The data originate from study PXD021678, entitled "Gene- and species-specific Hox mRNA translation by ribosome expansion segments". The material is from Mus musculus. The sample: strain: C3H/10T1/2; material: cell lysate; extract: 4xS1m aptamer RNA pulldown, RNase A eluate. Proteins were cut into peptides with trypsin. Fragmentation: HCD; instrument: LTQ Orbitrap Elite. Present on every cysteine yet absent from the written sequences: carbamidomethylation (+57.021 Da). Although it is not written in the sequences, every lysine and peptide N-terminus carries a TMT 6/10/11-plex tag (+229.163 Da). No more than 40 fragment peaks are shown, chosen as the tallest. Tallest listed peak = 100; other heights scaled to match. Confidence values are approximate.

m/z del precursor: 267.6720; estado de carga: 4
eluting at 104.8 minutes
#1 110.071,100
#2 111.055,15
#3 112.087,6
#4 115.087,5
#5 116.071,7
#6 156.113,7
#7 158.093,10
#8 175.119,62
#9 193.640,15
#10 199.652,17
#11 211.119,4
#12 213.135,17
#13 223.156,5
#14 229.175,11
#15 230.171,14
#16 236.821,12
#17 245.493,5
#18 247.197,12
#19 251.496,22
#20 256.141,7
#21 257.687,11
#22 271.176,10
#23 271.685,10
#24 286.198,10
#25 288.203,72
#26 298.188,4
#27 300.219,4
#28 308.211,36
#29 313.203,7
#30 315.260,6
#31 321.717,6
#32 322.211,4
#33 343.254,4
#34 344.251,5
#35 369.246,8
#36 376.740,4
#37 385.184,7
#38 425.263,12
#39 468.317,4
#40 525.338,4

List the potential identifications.
- RVGTHIR, 99%

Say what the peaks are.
{"H immonium": 110.071, "y2": 288.203, "y1": 175.119, "y3(2+)": 213.135, "b1(2+)": 193.640, "whole tag": 230.171, "y3": 425.263, "y1-17": 158.093, "b3(2+)": 271.685, "y2-17": 271.176, "b4-18(2+)": 313.203, "R-17 immonium": 112.087, "b4(2+)": 322.211, "b3-17": 525.338, "b2-17": 468.317}

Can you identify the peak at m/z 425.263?
mz=425.263; ion=y3; description=the last 3 residues (HIR), charge 1+

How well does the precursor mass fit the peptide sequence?
Expected m/z 267.6713; deviation +2.5 ppm.

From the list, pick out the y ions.
y1, y2 and y3.

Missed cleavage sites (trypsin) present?
The missed-cleavage count is 1, with no cut after R1.